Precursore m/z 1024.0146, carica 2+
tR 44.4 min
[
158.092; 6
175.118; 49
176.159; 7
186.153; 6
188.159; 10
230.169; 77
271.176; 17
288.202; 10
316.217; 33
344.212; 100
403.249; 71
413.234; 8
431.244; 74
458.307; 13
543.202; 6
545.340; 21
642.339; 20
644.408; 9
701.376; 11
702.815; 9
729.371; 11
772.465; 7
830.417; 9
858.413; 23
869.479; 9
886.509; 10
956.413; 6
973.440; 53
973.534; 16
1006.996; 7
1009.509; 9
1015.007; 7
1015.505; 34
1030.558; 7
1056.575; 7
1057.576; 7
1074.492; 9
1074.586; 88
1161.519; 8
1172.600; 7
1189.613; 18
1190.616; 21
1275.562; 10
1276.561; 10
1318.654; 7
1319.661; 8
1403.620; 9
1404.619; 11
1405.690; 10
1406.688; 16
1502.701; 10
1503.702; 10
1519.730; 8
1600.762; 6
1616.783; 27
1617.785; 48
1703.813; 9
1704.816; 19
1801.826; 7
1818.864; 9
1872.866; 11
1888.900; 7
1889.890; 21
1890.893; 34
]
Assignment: (+229.16)-NSPNSEDTSNQVSGILR - near certain, 99%
Calculated mass: 2046.0181 Da
Explained intensity: 87%
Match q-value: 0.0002
Protein match: Uncharacterized protein, isoform A (Sgip1, Q9VHC4)
Protein positions: 451-467
Organism: Drosophila melanogaster
Precursor neutral mass: 2046.015 Da
Residues the ladder does not order: G14-I15
Peak assignments:
ion	m/z
y1-NH3	158.09
y1	175.12
cleaved tag	230.17
y2-NH3	271.18
y2	288.20
a1	316.22
b1	344.21
a2	403.25
b2-H2O	413.23
b2	431.24
y4	458.31
internal PNSED	543.20
y5	545.34
b4	642.34
y6	644.41
a5	701.38
b5	729.37
y7	772.47
a6	830.42
b6	858.41
y8-NH3	869.48
y8	886.51
b7-NH3	956.41
b7	973.44
y9	973.53
precursor-H2O++	1015.01
precursor-NH3++	1015.51
y10-H2O	1056.58
y10-H2O 13C	1057.58
b8	1074.49
y10	1074.59
b9	1161.52
y11	1189.61
y11 13C	1190.62
b10	1275.56
b10 13C	1276.56
y12	1318.65
y12 13C	1319.66
b11	1403.62
b11 13C	1404.62
y13	1405.69
y13 13C	1406.69
b12	1502.70
b12 13C	1503.70
y14	1519.73
y15	1616.78
y15 13C	1617.79
y16	1703.81
y16 13C	1704.82

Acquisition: Source species: Drosophila melanogaster. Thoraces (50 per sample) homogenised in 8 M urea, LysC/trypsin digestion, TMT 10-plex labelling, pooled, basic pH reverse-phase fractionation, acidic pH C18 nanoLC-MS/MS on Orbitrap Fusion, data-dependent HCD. Experimental condition: run type: fraction series; strain: w1118; material: thorax (skeletal muscle), male; mixed conditions: age 1 week and 8 weeks; fraction: 5. The digesting enzyme was trypsin. The peptide ions were fragmented by HCD; the mass spectrometer was Orbitrap Fusion.